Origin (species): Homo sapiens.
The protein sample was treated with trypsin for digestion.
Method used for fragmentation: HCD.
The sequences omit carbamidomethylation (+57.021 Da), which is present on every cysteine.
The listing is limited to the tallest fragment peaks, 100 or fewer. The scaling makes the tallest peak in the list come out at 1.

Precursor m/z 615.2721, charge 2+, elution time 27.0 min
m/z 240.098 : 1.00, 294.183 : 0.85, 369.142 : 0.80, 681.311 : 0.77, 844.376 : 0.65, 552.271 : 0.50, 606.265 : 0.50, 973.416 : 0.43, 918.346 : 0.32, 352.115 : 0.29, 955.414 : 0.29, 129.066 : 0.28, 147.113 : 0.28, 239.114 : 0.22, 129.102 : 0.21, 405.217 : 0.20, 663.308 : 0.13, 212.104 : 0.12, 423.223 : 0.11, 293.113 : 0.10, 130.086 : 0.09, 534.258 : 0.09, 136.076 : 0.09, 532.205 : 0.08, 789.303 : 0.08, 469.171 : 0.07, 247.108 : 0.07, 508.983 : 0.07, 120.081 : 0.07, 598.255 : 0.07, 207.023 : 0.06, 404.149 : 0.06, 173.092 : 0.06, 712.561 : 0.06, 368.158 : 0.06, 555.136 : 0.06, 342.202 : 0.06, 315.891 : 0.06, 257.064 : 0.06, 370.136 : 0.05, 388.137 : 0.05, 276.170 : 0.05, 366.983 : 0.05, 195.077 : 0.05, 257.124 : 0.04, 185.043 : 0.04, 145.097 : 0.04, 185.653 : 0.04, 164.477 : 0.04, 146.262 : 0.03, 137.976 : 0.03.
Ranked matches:
#1 QQEYEEQ(+0.98)FK (99%)
Modifications: deamidation on Q7; Molecular formula: C54H76N12O21; Calculated mass: 1228.5248 Da; Mass error: +3.9 ppm; Intensity explained: 82%; Cleavages seen: 7 of 8; Protein match: PSME3-interacting protein (PSME3IP1, Q9GZU8); Organism: Homo sapiens; Neutral mass: 1228.530 Da
Peaks accounted for:
120.081: F immonium
129.102: y1-H2O
130.086: y1-NH3
136.076: Y immonium
147.113: y1
239.114: b2-H2O
240.098: b2-NH3
257.124: b2
276.170: y2-H2O
293.113: internal EY
294.183: y2
368.158: b3-H2O
369.142: b3-NH3
388.137: internal EEQ(+0.98)
405.217: y3-H2O
423.223: y3
532.205: b4-NH3
534.258: y4-H2O
552.271: y4
606.265: p-H2O++
663.308: y5-H2O
681.311: y5
789.303: b6-H2O
844.376: y6
918.346: b7-H2O
955.414: y7-H2O
973.416: y7